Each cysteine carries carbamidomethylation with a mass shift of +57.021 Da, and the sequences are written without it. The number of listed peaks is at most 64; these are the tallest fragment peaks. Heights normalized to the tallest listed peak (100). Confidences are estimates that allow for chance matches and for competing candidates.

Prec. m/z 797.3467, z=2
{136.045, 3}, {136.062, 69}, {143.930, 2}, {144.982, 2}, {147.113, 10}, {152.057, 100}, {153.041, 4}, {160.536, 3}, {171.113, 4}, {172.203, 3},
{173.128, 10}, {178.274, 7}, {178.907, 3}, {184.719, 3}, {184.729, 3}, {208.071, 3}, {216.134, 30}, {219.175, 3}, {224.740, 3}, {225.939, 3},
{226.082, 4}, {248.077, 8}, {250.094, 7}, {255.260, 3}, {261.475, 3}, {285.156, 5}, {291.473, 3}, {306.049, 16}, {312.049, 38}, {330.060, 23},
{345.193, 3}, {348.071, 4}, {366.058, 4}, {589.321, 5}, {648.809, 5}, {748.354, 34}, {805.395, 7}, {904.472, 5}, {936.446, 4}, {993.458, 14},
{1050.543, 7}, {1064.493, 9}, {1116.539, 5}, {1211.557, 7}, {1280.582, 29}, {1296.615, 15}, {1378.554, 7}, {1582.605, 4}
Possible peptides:
#1 SKS[Phospho]FAGMTDEELAK (confident)
Modified residues: phosphorylation on S3 | Elemental formula: C64H105N16O27PS | Monoisotopic mass: 1592.6793 Da | Share of listed intensity explained: 29% | Bonds covered: 8 of 13 | Observed mass: 1592.679 Da | Residues whose order the peaks leave open: S1-K2, T8-D9, E10-A13
Peak annotations:
- y1+, 147.113
- y5+, 589.321
- y7+, 805.395
- y8+, 936.446
- y9+, 993.458
- y10+, 1064.493
- y11+, 1211.557
- y12+, 1378.554
- b2+, 216.134
- y12-H3PO4+, 1280.582
- b3-H3PO4+, 285.156
- p-H3PO4++, 748.354

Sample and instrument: Species listed for the study: Saccharomyces cerevisiae and Homo sapiens. The sample: extract: phosphopeptides (Fe(III)-IMAC enrichment). Instrument = Orbitrap Fusion Lumos.